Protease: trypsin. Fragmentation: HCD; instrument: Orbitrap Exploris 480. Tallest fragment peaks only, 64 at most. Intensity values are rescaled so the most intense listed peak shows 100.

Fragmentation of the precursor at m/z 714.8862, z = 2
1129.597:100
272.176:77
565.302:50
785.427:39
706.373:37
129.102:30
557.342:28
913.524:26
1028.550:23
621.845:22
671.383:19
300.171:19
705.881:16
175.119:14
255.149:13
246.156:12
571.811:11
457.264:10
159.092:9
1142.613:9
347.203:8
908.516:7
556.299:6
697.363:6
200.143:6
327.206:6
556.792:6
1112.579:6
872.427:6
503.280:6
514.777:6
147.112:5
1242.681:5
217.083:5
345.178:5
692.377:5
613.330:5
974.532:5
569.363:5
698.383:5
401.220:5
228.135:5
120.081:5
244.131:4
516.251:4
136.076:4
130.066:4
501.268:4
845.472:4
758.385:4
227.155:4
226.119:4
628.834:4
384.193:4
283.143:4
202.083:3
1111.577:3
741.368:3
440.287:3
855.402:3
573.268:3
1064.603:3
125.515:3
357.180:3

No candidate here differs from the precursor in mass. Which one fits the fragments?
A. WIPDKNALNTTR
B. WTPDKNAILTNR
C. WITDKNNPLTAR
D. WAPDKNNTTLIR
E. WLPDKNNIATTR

Selected: C, WITDKNNPLTAR.

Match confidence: 99%
Peak identities: Imm-W at 159.092; y1 at 175.119; int. TD at 217.083; int. DK at 244.131; y2 at 246.156; a2 at 272.176; b2 at 300.171; int. TDK at 345.178; y3 at 347.203; b3 at 401.220; y8 2+ at 457.264; y9 2+ at 514.777; b4 at 516.251; y10-H2O 2+ at 556.299; y10-NH3 2+ at 556.792; y5 at 557.342; y10 2+ at 565.302; y11-NH3 2+ at 613.330; y11 2+ at 621.845; y6 at 671.383; precursor-H2O 2+ at 705.881; precursor-NH3 2+ at 706.373; b6 at 758.385; y7 at 785.427; b7-NH3 at 855.402; b7 at 872.427; y8 at 913.524; y9 at 1028.550; y10-H2O at 1111.577; y10-NH3 at 1112.579; y10 at 1129.597; y11 at 1242.681